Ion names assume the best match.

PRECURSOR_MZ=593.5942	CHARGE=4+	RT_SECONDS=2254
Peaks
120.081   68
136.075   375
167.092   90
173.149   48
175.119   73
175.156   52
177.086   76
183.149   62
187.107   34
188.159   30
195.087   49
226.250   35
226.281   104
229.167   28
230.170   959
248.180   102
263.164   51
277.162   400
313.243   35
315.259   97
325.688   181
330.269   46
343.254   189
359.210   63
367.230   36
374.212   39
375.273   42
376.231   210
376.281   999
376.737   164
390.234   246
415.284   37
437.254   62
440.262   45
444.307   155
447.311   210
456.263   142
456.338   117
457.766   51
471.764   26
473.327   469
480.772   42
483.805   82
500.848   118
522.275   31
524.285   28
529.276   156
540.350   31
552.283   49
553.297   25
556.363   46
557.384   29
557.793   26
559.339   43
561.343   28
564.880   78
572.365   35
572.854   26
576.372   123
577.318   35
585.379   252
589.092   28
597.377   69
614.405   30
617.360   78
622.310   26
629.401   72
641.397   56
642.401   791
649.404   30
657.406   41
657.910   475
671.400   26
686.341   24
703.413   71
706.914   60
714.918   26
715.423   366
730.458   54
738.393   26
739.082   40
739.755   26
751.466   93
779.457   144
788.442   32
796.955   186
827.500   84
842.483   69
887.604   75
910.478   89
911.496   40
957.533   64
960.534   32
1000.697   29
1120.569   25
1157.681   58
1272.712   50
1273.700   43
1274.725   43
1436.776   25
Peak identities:
imm(Y) 136.075
GH-CO internal 167.092
GH internal 195.087
tag ion 230.170
a1 315.259
b1 343.254
b5++ 390.234
GK[+229.1629] internal 415.284
y4++ 444.307
b2 456.338
b6++ 471.764
y2 473.327
y5++ 500.848
b7++ 529.276
y6-NH3++ 556.363
a3 557.384
b8++ 557.793
y6++ 564.880
y11+++ 577.318
b3 585.379
precursor-H2O++++ 589.092
a4 614.405
b9++ 622.310
y7++ 629.401
b4 642.401
y8-NH3++ 649.404
y8++ 657.910
b10++ 686.341
y9-NH3++ 706.914
y9++ 715.423
a5 751.466
b5 779.457
y10-NH3++ 788.442
y10++ 796.955
y4 887.604
y5 1000.697
Sequences that fit:
1. [+229.1629]-IIEGHYN[+0.9840]GEQLGK[+229.1629]PK[+229.1629] | near certain
Formula: C99[13C]12H178N23[15N]3O30 | Error: -1.6 ppm | Intensity explained: 54% | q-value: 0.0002 | Source protein: Glycerol-3-phosphate acyltransferase 1, mitochondrial (GPAM, Q9HCL2) | Residues: 359-373 | Species: Homo sapiens | Order taken from the database: G12-K13, P14-K15

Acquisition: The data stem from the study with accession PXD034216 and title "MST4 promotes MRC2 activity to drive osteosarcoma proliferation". Taxon: Homo sapiens. Sample details: strain: SaOS-2; material: osteosarcoma cells; tmt mix: MST4 overexpression and empty vector control, three replicates each. The protease used was trypsin. Recorded with HCD fragmentation (instrument: Orbitrap Fusion).